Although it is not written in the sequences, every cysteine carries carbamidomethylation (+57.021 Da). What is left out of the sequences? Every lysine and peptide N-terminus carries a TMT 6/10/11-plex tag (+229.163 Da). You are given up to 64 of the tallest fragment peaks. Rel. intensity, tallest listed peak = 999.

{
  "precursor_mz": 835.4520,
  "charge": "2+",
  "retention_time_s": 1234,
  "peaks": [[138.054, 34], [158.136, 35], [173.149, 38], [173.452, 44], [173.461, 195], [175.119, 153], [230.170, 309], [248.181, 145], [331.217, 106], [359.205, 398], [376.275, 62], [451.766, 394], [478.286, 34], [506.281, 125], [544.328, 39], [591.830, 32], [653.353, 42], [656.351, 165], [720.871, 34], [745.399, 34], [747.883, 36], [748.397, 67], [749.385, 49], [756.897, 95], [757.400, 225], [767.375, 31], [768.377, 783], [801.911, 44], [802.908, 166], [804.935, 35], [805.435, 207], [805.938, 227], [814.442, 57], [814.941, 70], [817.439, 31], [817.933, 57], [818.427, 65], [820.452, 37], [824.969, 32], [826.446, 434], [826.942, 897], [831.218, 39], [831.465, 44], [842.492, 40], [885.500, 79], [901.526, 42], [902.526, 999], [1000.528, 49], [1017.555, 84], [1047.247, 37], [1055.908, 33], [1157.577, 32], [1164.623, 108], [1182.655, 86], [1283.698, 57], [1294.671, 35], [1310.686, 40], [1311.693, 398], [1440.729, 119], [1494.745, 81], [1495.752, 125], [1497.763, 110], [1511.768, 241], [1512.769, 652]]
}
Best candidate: EFFN(+0.98)GKEPSR
Posterior probability: 99%
Could also be: none found
PTMs: deamidation on N4 | Explained intensity: 61% | Protein: Endoplasmic reticulum chaperone BiP (HSPA5, P11021)
Assignments: 175.119 -> y1, 230.170 -> tag ion, 331.217 -> a1, 359.205 -> y3, 451.766 -> y6(2+), 478.286 -> a2, 506.281 -> b2, 544.328 -> int GKE, 591.830 -> b6(2+), 653.353 -> b3, 656.351 -> b7(2+), 748.397 -> b9(2+), 768.377 -> b4, 826.446 -> parent-H2O(2+), 826.942 -> parent-NH3(2+), 885.500 -> y6-NH3, 902.526 -> y6, 1000.528 -> y7-NH3, 1017.555 -> y7, 1164.623 -> y8, 1182.655 -> b6, 1283.698 -> a7, 1294.671 -> b7-NH3, 1311.693 -> b7

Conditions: Taxonomy: Homo sapiens. The sample: material: sperm from semen; clinical group: normal. enzyme=trypsin. Instrument: Orbitrap Fusion; fragmentation: HCD.